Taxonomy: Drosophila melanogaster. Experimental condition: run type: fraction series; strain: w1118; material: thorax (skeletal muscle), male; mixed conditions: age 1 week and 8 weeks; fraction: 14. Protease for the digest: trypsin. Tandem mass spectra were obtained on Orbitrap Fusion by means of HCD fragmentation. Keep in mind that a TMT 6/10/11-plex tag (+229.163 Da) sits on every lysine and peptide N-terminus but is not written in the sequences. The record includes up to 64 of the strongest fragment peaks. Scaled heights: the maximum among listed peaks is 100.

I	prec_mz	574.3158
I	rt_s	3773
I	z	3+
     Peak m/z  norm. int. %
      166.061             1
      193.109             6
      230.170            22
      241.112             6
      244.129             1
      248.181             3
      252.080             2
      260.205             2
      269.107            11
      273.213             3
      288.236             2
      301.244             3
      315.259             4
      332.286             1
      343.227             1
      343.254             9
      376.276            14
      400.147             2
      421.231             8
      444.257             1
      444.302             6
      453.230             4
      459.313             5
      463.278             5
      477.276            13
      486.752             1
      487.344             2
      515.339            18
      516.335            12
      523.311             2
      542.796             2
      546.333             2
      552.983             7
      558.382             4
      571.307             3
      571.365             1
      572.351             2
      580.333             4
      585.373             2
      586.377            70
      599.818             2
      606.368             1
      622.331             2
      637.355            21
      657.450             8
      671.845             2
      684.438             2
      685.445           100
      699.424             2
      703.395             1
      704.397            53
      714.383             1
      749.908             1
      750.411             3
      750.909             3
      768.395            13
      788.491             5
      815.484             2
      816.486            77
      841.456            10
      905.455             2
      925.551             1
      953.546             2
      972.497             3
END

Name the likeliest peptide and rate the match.
ITAAVMHMGGM[Oxidation]K (prob. 0.99)

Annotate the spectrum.
376.276 = y1; 523.311 = y2; 580.333 = y3; 637.355 = y4; 768.395 = y5; 905.455 = y6; 453.230 = y6^2; 343.254 = b1; 444.302 = b2; 515.339 = b3; 586.377 = b4; 685.445 = b5; 816.486 = b6; 953.546 = b7; 477.276 = b7^2; 542.796 = b8^2; 571.307 = b9^2; 599.818 = b10^2; 459.313 = y2-64; 516.335 = y3-64; 704.397 = y5-64; 841.456 = y6-64; 421.231 = y6-64^2; 972.497 = y7-64; 315.259 = a1; 487.344 = a3; 558.382 = a4; 657.450 = a5; 788.491 = a6; 925.551 = a7; 552.983 = precursor-64^3; 241.112 = int(MH-28); 244.129 = int(TAA); 269.107 = int(MH); 400.147 = int(MHM); 230.170 = intact tag